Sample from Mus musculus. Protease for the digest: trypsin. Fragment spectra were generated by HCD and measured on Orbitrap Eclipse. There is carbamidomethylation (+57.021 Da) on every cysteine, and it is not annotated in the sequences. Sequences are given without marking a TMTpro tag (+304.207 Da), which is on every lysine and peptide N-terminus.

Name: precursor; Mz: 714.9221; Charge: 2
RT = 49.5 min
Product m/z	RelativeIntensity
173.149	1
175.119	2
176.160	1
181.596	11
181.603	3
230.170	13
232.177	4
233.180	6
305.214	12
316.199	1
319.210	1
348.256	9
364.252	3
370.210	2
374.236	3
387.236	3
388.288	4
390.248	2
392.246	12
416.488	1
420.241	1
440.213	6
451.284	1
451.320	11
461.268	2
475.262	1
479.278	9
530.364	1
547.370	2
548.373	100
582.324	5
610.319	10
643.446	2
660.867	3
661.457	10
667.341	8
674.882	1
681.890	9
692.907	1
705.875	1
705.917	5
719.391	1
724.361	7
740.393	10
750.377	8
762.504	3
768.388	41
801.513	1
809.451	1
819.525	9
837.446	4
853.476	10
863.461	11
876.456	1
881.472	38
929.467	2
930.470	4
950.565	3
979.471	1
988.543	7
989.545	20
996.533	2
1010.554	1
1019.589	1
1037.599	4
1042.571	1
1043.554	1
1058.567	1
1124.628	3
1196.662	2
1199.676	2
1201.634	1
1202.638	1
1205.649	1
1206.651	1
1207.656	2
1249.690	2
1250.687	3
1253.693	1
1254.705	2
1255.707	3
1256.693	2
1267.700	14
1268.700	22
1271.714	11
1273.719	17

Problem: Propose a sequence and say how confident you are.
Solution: SSMGTLPK
Chance of being right: 99%

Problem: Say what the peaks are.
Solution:
  305.214 whole tag
  364.252 a1
  392.246 b1
  451.284 a2
  451.320 y1
  461.268 b2-H2O
  479.278 b2
  530.364 y2-H2O
  548.373 y2
  582.324 a3
  610.319 b3
  643.446 y3-H2O
  661.457 y3
  667.341 b4
  705.917 p-H2O^2
  740.393 a5
  750.377 b5-H2O
  762.504 y4
  768.388 b5
  801.513 y5-H2O
  819.525 y5
  853.476 a6
  863.461 b6-H2O
  881.472 b6
  950.565 y6
  1019.589 y7-H2O
  1037.599 y7

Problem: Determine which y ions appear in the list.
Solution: y1, y2, y3, y4, y5, y6 and y7.

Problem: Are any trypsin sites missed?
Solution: Count: 0.